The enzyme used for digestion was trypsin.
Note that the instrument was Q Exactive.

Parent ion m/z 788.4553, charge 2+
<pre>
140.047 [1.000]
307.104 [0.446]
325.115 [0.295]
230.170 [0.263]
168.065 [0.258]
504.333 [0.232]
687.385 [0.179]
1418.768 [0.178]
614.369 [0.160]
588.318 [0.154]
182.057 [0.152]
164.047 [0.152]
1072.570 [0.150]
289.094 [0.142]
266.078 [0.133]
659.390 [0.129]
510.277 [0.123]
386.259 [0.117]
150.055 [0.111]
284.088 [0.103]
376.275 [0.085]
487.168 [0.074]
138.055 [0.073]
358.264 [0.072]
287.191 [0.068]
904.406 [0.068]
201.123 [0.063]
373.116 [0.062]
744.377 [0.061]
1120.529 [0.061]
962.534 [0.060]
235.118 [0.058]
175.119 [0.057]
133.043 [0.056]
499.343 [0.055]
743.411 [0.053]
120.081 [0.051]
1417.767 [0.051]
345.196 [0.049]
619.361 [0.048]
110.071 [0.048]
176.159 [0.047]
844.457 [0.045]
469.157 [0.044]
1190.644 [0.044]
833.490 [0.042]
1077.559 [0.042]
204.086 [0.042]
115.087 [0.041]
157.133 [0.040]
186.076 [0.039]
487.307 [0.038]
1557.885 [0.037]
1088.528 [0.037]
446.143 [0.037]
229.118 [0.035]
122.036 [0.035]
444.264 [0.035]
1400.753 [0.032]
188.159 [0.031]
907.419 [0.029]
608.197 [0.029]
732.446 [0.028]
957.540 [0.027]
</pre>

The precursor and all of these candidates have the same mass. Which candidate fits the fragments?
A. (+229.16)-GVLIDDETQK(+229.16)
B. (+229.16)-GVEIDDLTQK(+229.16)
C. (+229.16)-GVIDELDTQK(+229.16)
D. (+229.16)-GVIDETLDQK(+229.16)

D = (+229.16)-GVIDETLDQK(+229.16). Matched fragment ions of the b and y series: 8 for A, 8 for B, 12 for C and 16 for D.

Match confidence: 99%
Assigned peaks: intact tag 230.170; b1 287.191; a2 358.264; y1 376.275; b2 386.259; y2-NH3 487.307; b3 499.343; y2 504.333; b4 614.369; y3 619.361; y4 732.446; b5 743.411; y5 833.490; b6 844.457; b7 957.540; y6 962.534; b8 1072.570; y7 1077.559; y8 1190.644